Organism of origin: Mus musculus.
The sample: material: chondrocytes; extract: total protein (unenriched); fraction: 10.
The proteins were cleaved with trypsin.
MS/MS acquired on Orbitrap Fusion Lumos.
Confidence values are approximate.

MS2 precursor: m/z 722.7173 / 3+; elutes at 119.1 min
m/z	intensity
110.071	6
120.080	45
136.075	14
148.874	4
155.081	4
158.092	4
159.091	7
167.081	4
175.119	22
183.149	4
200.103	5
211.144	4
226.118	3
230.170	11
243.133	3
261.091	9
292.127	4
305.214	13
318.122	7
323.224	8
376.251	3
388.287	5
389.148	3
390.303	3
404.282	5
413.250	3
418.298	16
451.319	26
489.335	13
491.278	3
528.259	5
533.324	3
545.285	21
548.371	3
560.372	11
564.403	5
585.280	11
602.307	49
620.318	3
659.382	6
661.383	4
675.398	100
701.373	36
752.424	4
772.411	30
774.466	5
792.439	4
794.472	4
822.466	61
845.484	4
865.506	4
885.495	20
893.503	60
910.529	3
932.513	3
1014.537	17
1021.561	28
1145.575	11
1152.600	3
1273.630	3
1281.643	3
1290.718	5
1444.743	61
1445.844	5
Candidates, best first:
#1 [TMTpro]-LAADFAQMELAVGPLC[Carbamidomethyl]R (confidence 99%)
Chemical formula: C89[13C]7H157N23[15N]2O27S2; Calculated mass: 2165.1298 Da; Precursor mass error: +0.1 ppm; Matched intensity: 74%; Bonds covered: 14 of 16; Protein match: Conserved oligomeric Golgi complex subunit 5 (Cog5, Q8C0L8); Residues: 691-707; Taxon: Mus musculus; Neutral mass: 2165.130 Da
Assigned peaks:
675.398,b4
822.466,b5
893.503,b6
602.307,y5
120.080,F immonium
701.373,y6
772.411,y7
1021.561,b7
175.119,y1
545.285,y4
885.495,y8
1014.537,y9
418.298,b1
489.335,b2
305.214,whole tag
1145.575,y10
585.280,y5-NH3
560.372,b3
261.091,ME internal
318.122,y2-NH3
528.259,y4-NH3
200.103,AQ internal
211.144,PL internal
183.149,PL-CO internal
794.472,a5
865.506,a6
155.081,GP internal
158.092,y1-NH3
1152.600,b8
389.148,QME internal
390.303,a1
1273.630,y11
243.133,EL internal
1281.643,b9